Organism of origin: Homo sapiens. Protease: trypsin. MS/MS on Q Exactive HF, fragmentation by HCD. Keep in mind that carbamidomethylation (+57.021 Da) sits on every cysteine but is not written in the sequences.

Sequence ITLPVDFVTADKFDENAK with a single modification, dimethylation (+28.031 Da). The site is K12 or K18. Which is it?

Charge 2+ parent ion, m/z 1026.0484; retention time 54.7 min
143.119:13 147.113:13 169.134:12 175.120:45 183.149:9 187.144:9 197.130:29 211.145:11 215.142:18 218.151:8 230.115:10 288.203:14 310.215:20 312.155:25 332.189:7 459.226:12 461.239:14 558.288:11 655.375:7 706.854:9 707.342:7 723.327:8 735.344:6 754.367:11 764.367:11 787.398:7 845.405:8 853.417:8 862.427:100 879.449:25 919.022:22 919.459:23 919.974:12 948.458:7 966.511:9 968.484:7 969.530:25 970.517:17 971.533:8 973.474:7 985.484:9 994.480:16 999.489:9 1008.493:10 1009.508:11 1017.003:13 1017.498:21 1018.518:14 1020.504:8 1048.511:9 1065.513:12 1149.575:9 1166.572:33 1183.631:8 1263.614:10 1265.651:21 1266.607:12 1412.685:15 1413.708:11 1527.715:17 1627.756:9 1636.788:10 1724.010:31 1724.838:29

The residue carrying it is K12: ITLPVDFVTADK(me2)FDENAK. With the modification on K12 there is a fit to y1 at 147.113, y2 at 218.151 and y4 at 461.239; with it on K18 there is not.

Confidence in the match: 90%
Annotation: 147.113 [y1]; 218.151 [y2]; 332.189 [y3]; 461.239 [y4]; 723.327 [y6]; 879.449 [y7]; 994.480 [y8]; 1065.513 [y9]; 1166.572 [y10]; 1265.651 [y11]; 1412.685 [y12]; 706.854 [y12 2+]; 1527.715 [y13]; 764.367 [y13 2+]; 862.427 [y15 2+]; 215.142 [b2]; 1048.511 [y9-NH3]; 853.417 [y15-H2O 2+]; 197.130 [b2-H2O]; 310.215 [b3-H2O]; 787.398 [b14-NH3 2+]; 187.144 [a2]; 183.149 [internal LP-CO]; 211.145 [internal LP]; 312.155 [internal PVD]; 558.288 [internal PVDFV]